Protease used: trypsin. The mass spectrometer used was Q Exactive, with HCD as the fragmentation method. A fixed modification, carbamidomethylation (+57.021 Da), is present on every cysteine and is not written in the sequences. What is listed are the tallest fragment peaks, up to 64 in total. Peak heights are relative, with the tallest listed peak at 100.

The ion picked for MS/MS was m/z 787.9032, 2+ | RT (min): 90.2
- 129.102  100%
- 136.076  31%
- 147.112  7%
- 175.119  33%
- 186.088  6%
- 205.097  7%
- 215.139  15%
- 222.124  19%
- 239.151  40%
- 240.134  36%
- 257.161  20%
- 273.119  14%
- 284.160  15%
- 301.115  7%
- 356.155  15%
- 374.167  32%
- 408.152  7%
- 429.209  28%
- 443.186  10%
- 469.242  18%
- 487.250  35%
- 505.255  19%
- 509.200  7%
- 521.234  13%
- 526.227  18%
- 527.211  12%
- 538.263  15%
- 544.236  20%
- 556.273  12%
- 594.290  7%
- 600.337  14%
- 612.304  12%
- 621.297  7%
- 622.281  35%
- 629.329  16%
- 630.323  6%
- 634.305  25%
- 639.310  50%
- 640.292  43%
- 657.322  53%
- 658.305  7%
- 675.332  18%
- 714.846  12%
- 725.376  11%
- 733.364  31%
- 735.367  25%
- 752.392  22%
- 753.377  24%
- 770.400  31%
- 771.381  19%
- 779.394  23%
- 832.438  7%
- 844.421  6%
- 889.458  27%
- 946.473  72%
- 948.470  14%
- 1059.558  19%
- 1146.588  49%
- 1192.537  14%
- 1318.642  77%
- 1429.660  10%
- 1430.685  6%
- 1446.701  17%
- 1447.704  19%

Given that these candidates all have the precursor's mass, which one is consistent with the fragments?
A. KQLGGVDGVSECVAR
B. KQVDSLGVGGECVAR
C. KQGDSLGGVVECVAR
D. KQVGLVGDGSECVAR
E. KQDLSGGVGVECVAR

Option: C; peptide: KQGDSLGGVVECVAR. b and y ions matched: 6 for A, 6 for B, 14 for C, 6 for D and 10 for E.

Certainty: confident
Fragment ions: 175.119 y1 | 239.151 b2-18 | 240.134 b2-17 | 257.161 b2 | 301.115 internal QGD | 429.209 b4 | 505.255 y4 | 612.304 b6-17 | 629.329 b6 | 634.305 y5 | 714.846 y14-18^2 | 733.364 y6 | 779.394 p-17^2 | 832.438 y7 | 889.458 y8 | 946.473 y9 | 1059.558 y10 | 1146.588 y11 | 1318.642 y13 | 1429.660 y14-17 | 1446.701 y14 | 1447.704 y14 iso1